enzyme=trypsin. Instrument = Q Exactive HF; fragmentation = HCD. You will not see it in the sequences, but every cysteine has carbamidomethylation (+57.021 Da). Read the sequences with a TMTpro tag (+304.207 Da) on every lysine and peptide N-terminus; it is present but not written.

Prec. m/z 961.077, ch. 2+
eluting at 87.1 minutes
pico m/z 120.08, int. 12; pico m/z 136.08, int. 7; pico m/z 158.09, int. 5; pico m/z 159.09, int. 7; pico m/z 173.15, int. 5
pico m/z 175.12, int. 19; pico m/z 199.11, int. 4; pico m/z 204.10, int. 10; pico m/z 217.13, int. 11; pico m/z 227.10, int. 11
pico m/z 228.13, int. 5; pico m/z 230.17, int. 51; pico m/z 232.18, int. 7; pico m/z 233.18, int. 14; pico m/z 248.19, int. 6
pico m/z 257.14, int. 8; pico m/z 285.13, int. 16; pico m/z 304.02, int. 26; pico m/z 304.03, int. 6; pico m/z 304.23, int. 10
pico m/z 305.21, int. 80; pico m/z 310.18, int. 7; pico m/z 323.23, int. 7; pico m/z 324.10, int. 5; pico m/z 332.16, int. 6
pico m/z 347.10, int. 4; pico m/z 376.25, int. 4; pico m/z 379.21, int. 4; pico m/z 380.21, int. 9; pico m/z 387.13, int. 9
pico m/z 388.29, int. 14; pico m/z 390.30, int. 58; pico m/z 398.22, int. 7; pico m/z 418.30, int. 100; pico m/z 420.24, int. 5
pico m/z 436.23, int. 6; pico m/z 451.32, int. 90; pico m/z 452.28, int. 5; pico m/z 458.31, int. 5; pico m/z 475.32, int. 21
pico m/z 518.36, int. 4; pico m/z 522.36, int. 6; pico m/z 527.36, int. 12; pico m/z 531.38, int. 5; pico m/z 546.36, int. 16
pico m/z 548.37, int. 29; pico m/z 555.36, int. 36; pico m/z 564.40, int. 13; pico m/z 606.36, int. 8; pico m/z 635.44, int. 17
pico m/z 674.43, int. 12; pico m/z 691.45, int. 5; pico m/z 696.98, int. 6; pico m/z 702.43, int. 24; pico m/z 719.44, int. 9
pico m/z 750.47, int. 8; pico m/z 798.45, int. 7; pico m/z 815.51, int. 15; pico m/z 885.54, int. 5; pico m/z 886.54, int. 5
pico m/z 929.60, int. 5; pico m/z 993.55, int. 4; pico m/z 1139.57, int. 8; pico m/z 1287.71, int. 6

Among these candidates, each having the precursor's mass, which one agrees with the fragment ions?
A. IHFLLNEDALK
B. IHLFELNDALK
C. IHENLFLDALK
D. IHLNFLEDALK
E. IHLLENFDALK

The answer is A, IHFLLNEDALK. Matched b and y ions by option: 9 for A, 7 for B, 7 for C, 6 for D and 6 for E.

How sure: very strong, 99%
Peak identities:
451.32 y1 +K
564.40 y2 +L
635.44 y3 +A
750.47 y4 +D
993.55 y6 +NE
418.30 b1 +I
555.36 b2 +H
702.43 b3 +F
815.51 b4 +L
390.30 a1
527.36 a2
674.43 a3
228.13 int(LN)
257.14 int(HF-28)
285.13 int(HF)
398.22 int(HFL)
120.08 imm F
305.21 cleaved tag